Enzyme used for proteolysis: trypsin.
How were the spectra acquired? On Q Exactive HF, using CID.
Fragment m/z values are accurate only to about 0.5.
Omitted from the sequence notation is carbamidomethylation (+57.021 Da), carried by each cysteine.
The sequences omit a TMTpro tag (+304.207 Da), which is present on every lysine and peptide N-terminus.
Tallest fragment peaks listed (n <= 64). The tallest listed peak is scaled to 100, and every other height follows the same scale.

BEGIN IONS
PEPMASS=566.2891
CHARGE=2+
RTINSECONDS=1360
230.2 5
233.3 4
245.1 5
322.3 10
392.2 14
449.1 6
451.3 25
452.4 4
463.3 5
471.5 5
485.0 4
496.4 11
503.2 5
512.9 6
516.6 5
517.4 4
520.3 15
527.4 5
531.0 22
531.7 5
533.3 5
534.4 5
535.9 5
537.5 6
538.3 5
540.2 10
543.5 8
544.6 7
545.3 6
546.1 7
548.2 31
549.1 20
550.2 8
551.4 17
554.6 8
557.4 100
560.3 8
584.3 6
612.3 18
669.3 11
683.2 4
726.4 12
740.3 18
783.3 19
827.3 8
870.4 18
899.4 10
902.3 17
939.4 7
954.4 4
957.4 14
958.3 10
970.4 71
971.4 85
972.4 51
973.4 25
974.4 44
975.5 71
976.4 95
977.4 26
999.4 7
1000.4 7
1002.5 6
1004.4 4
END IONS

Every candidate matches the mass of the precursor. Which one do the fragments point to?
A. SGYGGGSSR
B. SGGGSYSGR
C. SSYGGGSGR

Answer A: SGYGGGSSR.

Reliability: 99%
Interpreted peaks:
y(2)-NH3: 245.1
b(1): 392.2
b(2): 449.1
y(5): 463.3
y(6)-NH3: 503.2
y(6): 520.3
p-H2O++: 557.4
a(3): 584.3
b(3): 612.3
b(4): 669.3
y(7): 683.2
b(5): 726.4
y(8): 740.3
b(6): 783.3
b(7): 870.4
b(8)-H2O: 939.4
b(8): 957.4
b(8) iso1: 958.3